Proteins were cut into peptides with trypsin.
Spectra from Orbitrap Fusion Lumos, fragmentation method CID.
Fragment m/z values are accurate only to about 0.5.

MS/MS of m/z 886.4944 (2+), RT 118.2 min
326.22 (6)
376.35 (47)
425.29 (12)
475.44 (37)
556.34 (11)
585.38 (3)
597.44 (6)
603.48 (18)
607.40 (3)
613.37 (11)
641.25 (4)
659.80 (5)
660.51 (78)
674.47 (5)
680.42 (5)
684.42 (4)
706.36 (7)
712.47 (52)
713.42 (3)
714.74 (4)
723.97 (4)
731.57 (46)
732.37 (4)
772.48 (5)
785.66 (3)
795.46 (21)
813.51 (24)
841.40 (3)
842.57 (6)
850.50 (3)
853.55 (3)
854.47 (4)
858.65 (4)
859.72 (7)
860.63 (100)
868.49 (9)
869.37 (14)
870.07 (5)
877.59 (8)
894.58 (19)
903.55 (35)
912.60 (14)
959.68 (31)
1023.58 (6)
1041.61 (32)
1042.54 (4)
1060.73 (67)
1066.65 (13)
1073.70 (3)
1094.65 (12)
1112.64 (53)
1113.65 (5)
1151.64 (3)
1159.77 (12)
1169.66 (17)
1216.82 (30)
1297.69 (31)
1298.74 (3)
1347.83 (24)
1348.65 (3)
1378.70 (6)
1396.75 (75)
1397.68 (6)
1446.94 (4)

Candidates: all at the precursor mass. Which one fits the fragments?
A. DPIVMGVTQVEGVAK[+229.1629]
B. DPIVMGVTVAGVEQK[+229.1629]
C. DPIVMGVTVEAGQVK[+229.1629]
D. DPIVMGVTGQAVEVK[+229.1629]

Selected: C, DPIVMGVTVEAGQVK[+229.1629].

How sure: 99%
Peak labels: 326.22 [b3] | 376.35 [y1] | 425.29 [b4] | 475.44 [y2] | 556.34 [b5] | 603.48 [y3] | 613.37 [b6] | 660.51 [y4] | 674.47 [y11(2+)] | 684.42 [a7] | 712.47 [b7] | 713.42 [b7 iso1] | 723.97 [y12(2+)] | 731.57 [y5] | 795.46 [b8-H2O] | 813.51 [b8] | 842.57 [y6-H2O] | 860.63 [y6] | 877.59 [precursor-H2O(2+)] | 894.58 [b9-H2O] | 912.60 [b9] | 959.68 [y7] | 1023.58 [b10-H2O] | 1041.61 [b10] | 1042.54 [b10 iso1] | 1060.73 [y8] | 1094.65 [b11-H2O] | 1112.64 [b11] | 1113.65 [b11 iso1] | 1151.64 [b12-H2O] | 1159.77 [y9] | 1169.66 [b12] | 1216.82 [y10] | 1297.69 [b13] | 1298.74 [b13 iso1] | 1347.83 [y11] | 1348.65 [y11 iso1] | 1378.70 [b14-H2O] | 1396.75 [b14] | 1397.68 [b14 iso1] | 1446.94 [y12]